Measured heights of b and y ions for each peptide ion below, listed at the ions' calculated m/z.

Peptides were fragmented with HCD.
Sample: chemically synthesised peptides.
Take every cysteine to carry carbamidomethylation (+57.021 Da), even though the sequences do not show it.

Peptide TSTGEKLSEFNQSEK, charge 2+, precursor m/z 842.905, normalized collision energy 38
147.113	63 = y1
189.087	54 = b2
276.155	20 = y2
347.156	10 = b4
363.187	68 = y3
476.199	14 = b5
491.246	25 = y4
604.294	15 = b6
605.289	44 = y5
698.341	5 = y12++
717.378	31 = b7
748.865	7 = y13++
752.357	47 = y6
792.381	8 = y14++
804.410	10 = b8
881.400	27 = y7
933.452	15 = b9
968.432	100 = y8
1080.521	7 = b10
1081.516	69 = y9
1209.611	20 = y10
1338.654	5 = y11
1395.675	15 = y12

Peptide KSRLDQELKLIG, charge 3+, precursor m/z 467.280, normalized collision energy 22
189.123	36 = y2
300.677	54 = b5++
302.207	5 = y3
364.706	4 = b6++
400.747	7 = y7++
429.227	18 = b7++
430.302	6 = y4
485.769	13 = b8++
543.386	13 = y5
549.817	62 = b9++
592.854	8 = y10++
600.346	10 = b5
606.359	100 = b10++
636.370	93 = y11++
662.901	10 = b11++
672.429	6 = y6
800.488	17 = y7
970.532	7 = b8

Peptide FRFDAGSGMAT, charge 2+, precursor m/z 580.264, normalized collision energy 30
120.066	42 = y1
191.103	38 = y2
304.177	3 = b2
322.143	2 = y3
347.669	1 = b6++
391.185	2 = b7++
419.696	10 = b8++
451.245	2 = b3
485.216	4 = b9++
520.735	2 = b10++
566.272	10 = b4
637.309	6 = b5
694.331	6 = b6
781.363	8 = b7
838.384	100 = b8
969.425	85 = b9
1012.452	12 = y10
1040.462	20 = b10

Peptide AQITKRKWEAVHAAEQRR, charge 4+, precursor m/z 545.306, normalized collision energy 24
175.119	8 = y1
200.103	32 = b2
230.143	17 = y3++
313.187	4 = b3
349.719	1 = b6++
365.701	2 = y6++
413.767	5 = b7++
434.231	2 = y7++
483.765	2 = y8++
494.264	1 = y12+++
506.806	3 = b8++
519.284	11 = y9++
546.297	10 = y13+++
583.805	6 = y10++
588.996	9 = y14+++
622.678	54 = y15+++
656.380	2 = b11++
660.373	100 = y16+++
668.701	4 = b17+++
676.845	6 = y11++
703.059	4 = y17+++
860.468	5 = b15++

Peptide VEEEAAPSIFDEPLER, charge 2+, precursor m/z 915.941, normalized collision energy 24
175.119	2 = y1
229.118	8 = b2
304.162	1 = y2
358.161	7 = b3
417.246	1 = y3
487.203	6 = b4
514.298	10 = y4
558.241	12 = b5
601.806	10 = y10++
629.278	27 = b6
637.325	4 = y11++
643.341	7 = y5
672.843	1 = y12++
726.330	1 = b7
737.365	1 = y13++
758.368	4 = y6
801.886	2 = y14++
813.362	1 = b8
866.407	1 = y15++
905.436	13 = y7
926.447	2 = b9
1018.520	2 = y8
1073.515	1 = b10
1105.552	4 = y9
1188.542	1 = b11
1202.605	100 = y10
1273.642	16 = y11
1317.584	1 = b12
1344.679	7 = y12
1473.722	2 = y13
1527.721	1 = b14
1602.765	1 = y14
1656.764	1 = b15
1731.807	1 = y15

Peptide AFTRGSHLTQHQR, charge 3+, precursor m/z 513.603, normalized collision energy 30
175.119	19 = y1
303.178	11 = y2
335.175	15 = y5++
379.191	80 = b7++
391.717	22 = y6++
435.733	23 = b8++
440.236	34 = y3
486.257	19 = b9++
550.286	15 = b10++
568.295	33 = y4
620.315	12 = b6
660.848	15 = y11++
669.343	100 = y5
757.374	47 = b7
782.427	18 = y6

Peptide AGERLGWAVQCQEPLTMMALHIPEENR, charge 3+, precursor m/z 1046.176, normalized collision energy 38
175.119	26 = y1
258.108	7 = b3
289.162	23 = y2
414.210	10 = b4
418.204	12 = y3
447.725	5 = y7++
644.300	100 = y5
757.384	32 = y6
770.394	17 = b7
841.432	25 = b8
894.443	30 = y7
940.500	29 = b9
1007.527	15 = y8
1068.558	24 = b10
1078.564	16 = y9
1209.604	14 = y10
1228.589	6 = b11
1340.645	9 = y11
1441.693	9 = y12
1485.690	18 = b13
1554.777	6 = y13
1651.829	12 = y14